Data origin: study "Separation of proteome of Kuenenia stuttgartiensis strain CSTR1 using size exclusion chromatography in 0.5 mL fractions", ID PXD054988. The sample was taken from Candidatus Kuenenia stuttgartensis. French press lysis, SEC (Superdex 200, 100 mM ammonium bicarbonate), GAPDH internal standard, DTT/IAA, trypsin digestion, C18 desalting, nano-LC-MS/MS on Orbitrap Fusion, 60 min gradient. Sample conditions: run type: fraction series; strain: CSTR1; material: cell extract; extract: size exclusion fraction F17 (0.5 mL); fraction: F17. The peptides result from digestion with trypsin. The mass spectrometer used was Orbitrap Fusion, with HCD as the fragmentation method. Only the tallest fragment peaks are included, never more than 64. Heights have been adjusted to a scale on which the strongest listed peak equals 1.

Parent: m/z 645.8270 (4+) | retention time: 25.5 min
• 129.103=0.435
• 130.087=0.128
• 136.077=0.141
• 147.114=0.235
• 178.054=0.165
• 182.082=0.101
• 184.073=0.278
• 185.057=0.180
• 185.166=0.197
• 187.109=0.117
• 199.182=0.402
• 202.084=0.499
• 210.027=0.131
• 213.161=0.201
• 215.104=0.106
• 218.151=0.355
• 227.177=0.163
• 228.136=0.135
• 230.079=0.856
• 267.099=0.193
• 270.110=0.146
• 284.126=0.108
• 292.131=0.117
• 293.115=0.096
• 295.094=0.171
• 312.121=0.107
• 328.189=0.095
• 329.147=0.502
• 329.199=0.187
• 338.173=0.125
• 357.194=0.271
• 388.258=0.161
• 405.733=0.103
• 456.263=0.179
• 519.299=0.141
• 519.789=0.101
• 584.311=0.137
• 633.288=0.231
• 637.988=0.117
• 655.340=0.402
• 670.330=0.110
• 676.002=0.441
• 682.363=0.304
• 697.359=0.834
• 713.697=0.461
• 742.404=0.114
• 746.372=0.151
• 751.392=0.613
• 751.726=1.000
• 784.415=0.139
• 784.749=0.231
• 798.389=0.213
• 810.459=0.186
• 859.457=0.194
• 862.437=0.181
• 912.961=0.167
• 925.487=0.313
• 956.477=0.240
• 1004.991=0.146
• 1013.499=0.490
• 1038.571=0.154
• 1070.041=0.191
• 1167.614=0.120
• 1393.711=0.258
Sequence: NDVLINSTKSDPEELDKYMGIAK
Confidence in the match: high
Modified residues: none; Chemical formula: C111H182N28O40S; Mass error: +0.0 ppm; Share of listed intensity explained: 77%; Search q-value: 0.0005; Source protein: 5-methyltetrahydrofolate:corrinoid/iron-sulfur protein co-methyltransferase (acsE, Q1PYX7); Location: 91-113; Organism: Kuenenia stuttgartiensis; Neutral mass: 2579.279 Da; Residues whose order the peaks leave open: N1-D2, S10-D11, P12-E13, G20-I21
Ion assignments:
129.10 → y1-18
130.09 → y1-17
136.08 → imm. Y
147.11 → y1
185.17 → internal VL-28
187.11 → internal DV-28
199.18 → internal LI-28
202.08 → a2
213.16 → internal VL
215.10 → internal DV
218.15 → y2
227.18 → internal LI
228.14 → internal IN
230.08 → b2
312.12 → b3-17
328.19 → internal DVL
329.15 → b3
388.26 → y4
405.73 → y7^2
519.30 → y5
519.79 → y9^2
584.31 → y10^2
637.99 → y17^3
676.00 → y18^3
682.36 → y6
697.36 → y12^2
713.70 → y19^3
751.39 → y20^3
751.73 → y20^3 M+1
784.42 → y21^3
784.75 → y21^3 M+1
798.39 → y14^2
810.46 → y7
862.44 → y15^2
912.96 → y16^2
925.49 → y8
956.48 → y17^2
1004.99 → y18-17^2
1013.50 → y18^2
1038.57 → y9
1070.04 → y19^2
1167.61 → y10
1393.71 → y12